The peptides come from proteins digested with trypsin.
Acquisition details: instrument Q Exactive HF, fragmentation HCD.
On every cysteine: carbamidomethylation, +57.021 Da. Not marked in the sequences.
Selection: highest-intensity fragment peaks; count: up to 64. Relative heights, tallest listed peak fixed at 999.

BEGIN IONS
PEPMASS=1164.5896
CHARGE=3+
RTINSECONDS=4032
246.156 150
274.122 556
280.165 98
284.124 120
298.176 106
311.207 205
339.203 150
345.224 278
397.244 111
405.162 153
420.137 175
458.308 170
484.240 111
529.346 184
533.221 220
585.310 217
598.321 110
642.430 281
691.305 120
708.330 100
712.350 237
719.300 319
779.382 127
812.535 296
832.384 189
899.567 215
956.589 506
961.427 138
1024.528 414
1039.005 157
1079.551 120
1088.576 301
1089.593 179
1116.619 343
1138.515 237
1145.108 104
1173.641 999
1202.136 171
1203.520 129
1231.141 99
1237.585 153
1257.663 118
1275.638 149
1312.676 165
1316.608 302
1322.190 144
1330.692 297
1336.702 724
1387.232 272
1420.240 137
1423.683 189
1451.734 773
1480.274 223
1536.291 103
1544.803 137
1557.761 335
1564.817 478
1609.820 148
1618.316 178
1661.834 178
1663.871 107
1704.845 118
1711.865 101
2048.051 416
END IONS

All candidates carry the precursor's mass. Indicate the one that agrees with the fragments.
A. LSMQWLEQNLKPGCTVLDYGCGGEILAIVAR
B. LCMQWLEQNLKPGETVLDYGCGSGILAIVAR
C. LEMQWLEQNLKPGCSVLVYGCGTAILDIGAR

Answer: B
The counts of b and y ions that match are 5 for A, 31 for B and 1 for C.

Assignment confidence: 0.99
Labelled peaks: 246.156 (y2) | 274.122 (b2) | 284.124 (PGE internal) | 345.224 (y3) | 405.162 (b3) | 420.137 (CMQ internal) | 458.308 (y4) | 484.240 (PGETV internal) | 529.346 (y5) | 533.221 (b4) | 642.430 (y6) | 691.305 (a5) | 719.300 (b5) | 812.535 (y8) | 832.384 (b6) | 899.567 (y9) | 956.589 (y10) | 961.427 (b7) | 1024.528 (y20++) | 1088.576 (y21++) | 1116.619 (y11) | 1145.108 (y22++) | 1173.641 (y12) | 1202.136 (y23++) | 1203.520 (b9) | 1257.663 (y24-NH3++) | 1316.608 (b10) | 1330.692 (y25++) | 1336.702 (y13) | 1387.232 (y26++) | 1451.734 (y14) | 1480.274 (y27++) | 1564.817 (y15) | 1609.820 (y29++) | 1663.871 (y16) | 2048.051 (y20)